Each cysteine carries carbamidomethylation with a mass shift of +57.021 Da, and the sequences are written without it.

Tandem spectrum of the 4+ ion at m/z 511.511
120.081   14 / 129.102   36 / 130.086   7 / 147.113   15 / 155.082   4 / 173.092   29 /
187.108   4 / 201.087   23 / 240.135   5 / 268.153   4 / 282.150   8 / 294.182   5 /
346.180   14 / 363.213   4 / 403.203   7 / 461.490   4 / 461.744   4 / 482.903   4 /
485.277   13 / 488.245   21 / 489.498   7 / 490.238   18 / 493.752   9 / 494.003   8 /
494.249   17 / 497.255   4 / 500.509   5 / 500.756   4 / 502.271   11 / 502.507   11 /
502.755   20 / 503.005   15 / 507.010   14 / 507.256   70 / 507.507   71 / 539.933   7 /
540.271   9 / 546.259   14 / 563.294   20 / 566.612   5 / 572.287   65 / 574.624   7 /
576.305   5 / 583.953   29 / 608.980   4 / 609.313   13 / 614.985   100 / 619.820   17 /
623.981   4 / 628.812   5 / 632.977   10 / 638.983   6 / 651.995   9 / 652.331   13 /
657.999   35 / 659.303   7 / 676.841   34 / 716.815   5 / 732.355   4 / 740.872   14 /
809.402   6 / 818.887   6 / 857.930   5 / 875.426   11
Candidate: AEKPHQNSCNSVRQLFK
Confidence in the match: 99%
Mods: only the fixed ones | Molecular formula: C86H139N29O27S | Calculated monoisotopic mass: 2042.0116 Da | Neutral mass: 2042.015 Da
Ion assignments:
120.081   14 imm(F) / 129.102   36 y1-H2O / 130.086   7 y1-NH3 / 147.113   15 y1 / 155.082   4 unknown / 173.092   29 a2 /
187.108   4 internal SV / 201.087   23 b2 / 240.135   5 unknown / 268.153   4 unknown / 282.150   8 b5²⁺ / 294.182   5 y2 /
346.180   14 b6²⁺ / 363.213   4 internal KPH / 403.203   7 b7²⁺ / 461.490   4 y15⁴⁺ / 461.744   4 y15⁴⁺ 13C / 482.903   4 unknown /
485.277   13 unknown / 488.245   21 unknown / 489.498   7 unknown / 490.238   18 unknown / 493.752   9 y16⁴⁺ / 494.003   8 y16⁴⁺ 13C /
494.249   17 y12³⁺ / 497.255   4 unknown / 500.509   5 unknown / 500.756   4 unknown / 502.271   11 unknown / 502.507   11 unknown /
502.755   20 unknown / 503.005   15 unknown / 507.010   14 parent-H2O⁴⁺ / 507.256   70 parent-NH3⁴⁺ / 507.507   71 parent-NH3⁴⁺ 13C / 539.933   7 y13³⁺ /
540.271   9 y13³⁺ 13C / 546.259   14 b14³⁺ / 563.294   20 b5 / 566.612   5 unknown / 572.287   65 y14³⁺ / 574.624   7 unknown /
576.305   5 y9²⁺ / 583.953   29 b15³⁺ / 608.980   4 unknown / 609.313   13 unknown / 614.985   100 y15³⁺ / 619.820   17 y10²⁺ /
623.981   4 unknown / 628.812   5 unknown / 632.977   10 b16³⁺ / 638.983   6 unknown / 651.995   9 unknown / 652.331   13 unknown /
657.999   35 y16³⁺ / 659.303   7 unknown / 676.841   34 y11²⁺ / 716.815   5 unknown / 732.355   4 y12-NH3²⁺ / 740.872   14 y12²⁺ /
809.402   6 y13²⁺ / 818.887   6 b14²⁺ / 857.930   5 y14²⁺ / 875.426   11 b15²⁺

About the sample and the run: Experimental condition: run type: standard. Acquired with HCD fragmentation. Sample: chemically synthesised peptides.